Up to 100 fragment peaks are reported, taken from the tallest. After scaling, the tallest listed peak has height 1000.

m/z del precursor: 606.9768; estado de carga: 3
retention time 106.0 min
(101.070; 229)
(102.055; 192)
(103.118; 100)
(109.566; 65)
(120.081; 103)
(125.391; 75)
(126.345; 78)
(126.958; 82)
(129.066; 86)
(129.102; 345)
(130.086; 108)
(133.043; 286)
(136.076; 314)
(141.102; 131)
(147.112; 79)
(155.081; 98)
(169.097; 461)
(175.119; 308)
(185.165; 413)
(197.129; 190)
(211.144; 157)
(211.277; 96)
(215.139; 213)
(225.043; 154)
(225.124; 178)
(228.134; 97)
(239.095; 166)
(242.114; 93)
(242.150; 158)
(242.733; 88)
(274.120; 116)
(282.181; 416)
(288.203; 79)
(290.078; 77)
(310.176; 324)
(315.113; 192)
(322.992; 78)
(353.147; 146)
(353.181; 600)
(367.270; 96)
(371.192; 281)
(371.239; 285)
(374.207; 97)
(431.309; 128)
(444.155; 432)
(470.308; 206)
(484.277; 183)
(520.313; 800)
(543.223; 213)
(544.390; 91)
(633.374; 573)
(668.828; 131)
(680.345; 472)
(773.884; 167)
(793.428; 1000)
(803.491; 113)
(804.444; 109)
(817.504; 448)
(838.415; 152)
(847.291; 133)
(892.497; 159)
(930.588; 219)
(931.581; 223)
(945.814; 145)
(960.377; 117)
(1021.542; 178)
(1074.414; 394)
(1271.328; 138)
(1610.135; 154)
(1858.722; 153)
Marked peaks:
| m/z | ion |
|---|---|
| 101.070 | immonium Q |
| 102.055 | a1 |
| 129.102 | y1-H2O |
| 130.086 | y1-NH3 |
| 133.043 | immonium C(cam) |
| 136.076 | immonium Y |
| 147.112 | y1 |
| 215.139 | a2 |
| 225.124 | b2-H2O |
| 310.176 | y2 |
| 315.113 | int(PGC(+57.02)) |
| 353.181 | b3-H2O |
| 371.192 | b3 |
| 374.207 | int(PLY) |
| 444.155 | int(PGC(+57.02)E) |
| 484.277 | b4 |
| 520.313 | y4 |
| 543.223 | int(PGC(+57.02)EV) |
| 680.345 | y5 |
| 793.428 | y6 |
| 892.497 | y7 |
| 1021.542 | y8 |
Ranked matches:
- ELQLPGC(+57.02)EVLC(+57.02)PLYK - very high, 99%
Mods: carbamidomethylation on C7 and carbamidomethylation on C11
Theoretical neutral mass: 1817.9056 Da
Mass error: +1.6 ppm
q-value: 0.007
Order not shown by the fragments: E1-Q3, P5-C7, P12-L13

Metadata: Origin (species): Apis mellifera. Sample conditions: material: crude venom. Proteolysis was carried out with trypsin. Measurements were performed with Q Exactive HF-X as the instrument.